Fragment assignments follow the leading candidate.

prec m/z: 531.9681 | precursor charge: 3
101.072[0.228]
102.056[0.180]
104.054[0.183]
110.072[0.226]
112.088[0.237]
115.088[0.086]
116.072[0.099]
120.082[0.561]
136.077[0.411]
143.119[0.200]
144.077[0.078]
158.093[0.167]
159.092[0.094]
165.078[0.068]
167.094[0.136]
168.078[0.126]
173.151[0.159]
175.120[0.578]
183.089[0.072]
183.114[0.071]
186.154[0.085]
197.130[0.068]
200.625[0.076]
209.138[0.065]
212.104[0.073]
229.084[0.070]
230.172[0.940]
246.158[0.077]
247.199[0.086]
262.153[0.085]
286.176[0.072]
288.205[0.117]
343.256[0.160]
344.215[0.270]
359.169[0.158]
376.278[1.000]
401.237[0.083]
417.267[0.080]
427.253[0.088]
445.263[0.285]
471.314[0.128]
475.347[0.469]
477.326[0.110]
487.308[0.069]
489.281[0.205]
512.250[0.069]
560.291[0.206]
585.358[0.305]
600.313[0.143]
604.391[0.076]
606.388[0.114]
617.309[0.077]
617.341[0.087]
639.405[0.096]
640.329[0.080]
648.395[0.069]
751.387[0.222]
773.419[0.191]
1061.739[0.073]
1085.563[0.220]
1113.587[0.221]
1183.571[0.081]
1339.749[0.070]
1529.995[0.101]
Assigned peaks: 101.072 [immonium Q]; 104.054 [immonium M]; 230.172 [intact tag]; 343.256 [b1+]; 376.278 [y1+]; 471.314 [b2+]; 475.347 [y2+]; 585.358 [b3+]; 606.388 [y3+]
Plausible peptides: {"(tmt)-LQNM(ox)GAQMVK(tmt)": "uncertain", "(tmt)-LQNMGAQM(ox)VK(tmt)": "uncertain"}
These differ only in where the modification sits.
Protein's organism: Cupriavidus necator; Observed mass: 1592.882 Da

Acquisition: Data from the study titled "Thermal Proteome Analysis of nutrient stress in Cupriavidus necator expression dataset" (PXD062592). The material is from Cupriavidus necator H16. Conditions of this sample: strain: H16; material: cells. Peptides were generated by digestion with trypsin. The experiment used Q Exactive as its mass spectrometer. Peaks come from MaxQuant's processed lists, in which most multiply charged fragments are given as 1+.